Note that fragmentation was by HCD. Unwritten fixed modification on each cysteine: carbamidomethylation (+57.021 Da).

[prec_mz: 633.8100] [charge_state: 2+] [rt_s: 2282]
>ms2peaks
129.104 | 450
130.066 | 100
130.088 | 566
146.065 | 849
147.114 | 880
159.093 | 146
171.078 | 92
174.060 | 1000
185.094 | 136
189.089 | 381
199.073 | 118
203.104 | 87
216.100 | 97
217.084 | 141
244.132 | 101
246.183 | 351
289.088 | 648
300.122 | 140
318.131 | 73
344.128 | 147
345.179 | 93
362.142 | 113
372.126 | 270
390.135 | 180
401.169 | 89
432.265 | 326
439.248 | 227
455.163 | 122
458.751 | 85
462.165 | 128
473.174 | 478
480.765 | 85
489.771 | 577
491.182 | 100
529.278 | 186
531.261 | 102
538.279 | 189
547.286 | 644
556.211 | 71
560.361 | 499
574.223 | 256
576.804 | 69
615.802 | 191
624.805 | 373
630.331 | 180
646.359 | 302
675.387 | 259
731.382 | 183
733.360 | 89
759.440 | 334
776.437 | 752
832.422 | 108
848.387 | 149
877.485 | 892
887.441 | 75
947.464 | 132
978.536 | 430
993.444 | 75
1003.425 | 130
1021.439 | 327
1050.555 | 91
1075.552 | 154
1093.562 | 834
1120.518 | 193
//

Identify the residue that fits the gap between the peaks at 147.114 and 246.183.
Spacing 99.069 -> valine (V), residue mass 99.068.

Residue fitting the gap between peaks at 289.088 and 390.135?
A gap of 101.047 fits threonine (T), residue mass 101.048.

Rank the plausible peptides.
[+42.0106]-MDTTTDKWVK [very strong, 99%]

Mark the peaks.
129.104 y1-H2O
130.088 y1-NH3
146.065 a1
147.114 y1
159.093 W immonium
174.060 b1
185.094 TT-H2O internal
189.089 DT-CO internal
199.073 DT-H2O internal
203.104 TT internal
217.084 DT internal
244.132 DK internal
246.183 y2
289.088 b2
300.122 DTT-H2O internal
318.131 DTT internal
345.179 TDK internal
362.142 a3
372.126 b3-H2O
390.135 b3
432.265 y3
439.248 y7++
473.174 b4-H2O
480.765 y8-H2O++
489.771 y8++
491.182 b4
529.278 DKWV internal
531.261 TDKW internal
538.279 y9-H2O++
547.286 y9++
560.361 y4
574.223 b5-H2O
624.805 prec-H2O++
675.387 y5
776.437 y6
877.485 y7
978.536 y8
993.444 a8
1003.425 b8-H2O
1021.439 b8
1075.552 y9-H2O
1093.562 y9
1120.518 b9